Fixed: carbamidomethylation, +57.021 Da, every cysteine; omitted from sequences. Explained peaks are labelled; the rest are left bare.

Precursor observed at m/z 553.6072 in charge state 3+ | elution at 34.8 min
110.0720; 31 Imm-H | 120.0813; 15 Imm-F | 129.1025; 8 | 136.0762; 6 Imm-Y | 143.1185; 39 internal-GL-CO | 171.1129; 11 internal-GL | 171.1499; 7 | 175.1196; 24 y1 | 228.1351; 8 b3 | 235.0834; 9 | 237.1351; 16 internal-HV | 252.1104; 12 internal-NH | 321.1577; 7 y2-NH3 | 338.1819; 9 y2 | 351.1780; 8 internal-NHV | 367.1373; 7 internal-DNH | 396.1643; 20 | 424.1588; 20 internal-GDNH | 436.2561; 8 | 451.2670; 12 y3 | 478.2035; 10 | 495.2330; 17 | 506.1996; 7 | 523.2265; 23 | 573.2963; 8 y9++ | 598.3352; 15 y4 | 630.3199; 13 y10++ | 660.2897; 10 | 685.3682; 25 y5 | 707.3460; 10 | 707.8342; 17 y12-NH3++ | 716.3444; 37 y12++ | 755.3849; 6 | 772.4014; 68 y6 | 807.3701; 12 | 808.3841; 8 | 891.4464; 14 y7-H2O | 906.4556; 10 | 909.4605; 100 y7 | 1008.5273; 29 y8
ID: GGLGDNHVHSSFIYR
Confidence: 99%
Modified residues: none | Elemental formula: C73H107N23O22 | Calculated monoisotopic mass: 1657.7961 Da | Share of listed intensity explained: 77% | Bond coverage: 11 of 14 | From protein: Bone morphogenetic protein 5 (BMP5, P22003) | Protein positions: 27-41 | Residues the ladder does not order: G1-L3, G4-D5

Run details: The sample was taken from Homo sapiens. For digestion, trypsin was used. The spectra were recorded with HCD fragmentation.